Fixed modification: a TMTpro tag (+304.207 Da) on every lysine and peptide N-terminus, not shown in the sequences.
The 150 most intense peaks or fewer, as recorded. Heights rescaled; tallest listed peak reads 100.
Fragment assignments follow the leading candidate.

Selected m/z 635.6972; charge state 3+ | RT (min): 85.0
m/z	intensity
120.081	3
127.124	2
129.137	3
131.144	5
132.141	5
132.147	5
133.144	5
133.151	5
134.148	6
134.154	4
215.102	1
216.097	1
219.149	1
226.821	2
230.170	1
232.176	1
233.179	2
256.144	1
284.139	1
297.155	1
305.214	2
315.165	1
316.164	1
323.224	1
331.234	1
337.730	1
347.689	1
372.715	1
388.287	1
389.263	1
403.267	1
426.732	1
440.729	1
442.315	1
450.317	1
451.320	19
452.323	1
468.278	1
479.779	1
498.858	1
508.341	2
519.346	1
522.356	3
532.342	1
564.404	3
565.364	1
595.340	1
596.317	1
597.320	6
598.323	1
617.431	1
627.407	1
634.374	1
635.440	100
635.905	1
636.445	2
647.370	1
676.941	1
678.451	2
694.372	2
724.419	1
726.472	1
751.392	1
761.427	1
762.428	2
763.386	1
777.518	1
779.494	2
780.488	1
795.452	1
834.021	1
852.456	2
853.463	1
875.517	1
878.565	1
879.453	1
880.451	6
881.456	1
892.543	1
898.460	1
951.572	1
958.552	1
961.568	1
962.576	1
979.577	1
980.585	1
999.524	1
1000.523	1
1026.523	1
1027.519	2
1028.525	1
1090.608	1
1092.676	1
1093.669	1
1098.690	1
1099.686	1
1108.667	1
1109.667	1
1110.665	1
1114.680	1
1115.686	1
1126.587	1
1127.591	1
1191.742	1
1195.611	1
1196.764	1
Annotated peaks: immonium F 120.081 | reporter 127.124 | reporter 129.137 | reporter 131.144 | reporter 132.141 | reporter 132.147 | reporter 133.144 | reporter 133.151 | reporter 134.148 | reporter 134.154 | int SQ 216.097 | int PW-CO 256.144 | int PW 284.139 | int VSQ-H2O 297.155 | tag ion 305.214 | int VSQ 315.165 | y1 451.320 | y1 iso1 452.323 | b1 468.278 | y2 564.404 | b2 597.320 | b2 iso1 598.323 | b3 694.372 | y4 779.494 | a4 852.456 | a4 iso1 853.463 | y5 878.565 | b4 880.451 | b4 iso1 881.456 | a5 999.524 | a5 iso1 1000.523 | b5 1027.519 | b5 iso1 1028.525 | b6 1126.587 | b6 iso1 1127.591 | b7-H2O 1195.611
Match: YEPWFVSQIK
Reliability: 99%
Modifications: only the fixed ones; Chemical formula: C80[13C]14H139N15[15N]4O22; Matched intensity: 40%; Backbone bonds with an ion: 8 of 9; From protein: Large ribosomal subunit protein uL3 (rplC, Q6MJ15); Protein positions: 43-52; Species: Bdellovibrio bacteriovorus; Observed mass: 1904.070 Da
Likely also present: LFIVDSMASEGK, 3+, precursor 635.69. Ions: y2 508.341 | b2 565.364 | b3 678.451 | y4 724.419 | b4 777.518 | y5 795.452 | b5 892.543 | b6 979.577

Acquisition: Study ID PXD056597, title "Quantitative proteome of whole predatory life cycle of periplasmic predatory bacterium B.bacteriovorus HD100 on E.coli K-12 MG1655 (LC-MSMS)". The material is from Bdellovibrio bacteriovorus HD100. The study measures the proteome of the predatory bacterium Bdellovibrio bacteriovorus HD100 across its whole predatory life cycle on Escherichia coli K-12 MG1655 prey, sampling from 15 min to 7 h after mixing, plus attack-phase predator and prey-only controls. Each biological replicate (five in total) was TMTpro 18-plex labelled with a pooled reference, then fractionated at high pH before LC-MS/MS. Sample conditions: strain: HD100 and K-12 MG1655; material: cell pellet; genotype: wild type; medium: Ca/HEPES buffer. The proteins had been digested by trypsin. Data were collected on Orbitrap Fusion Lumos.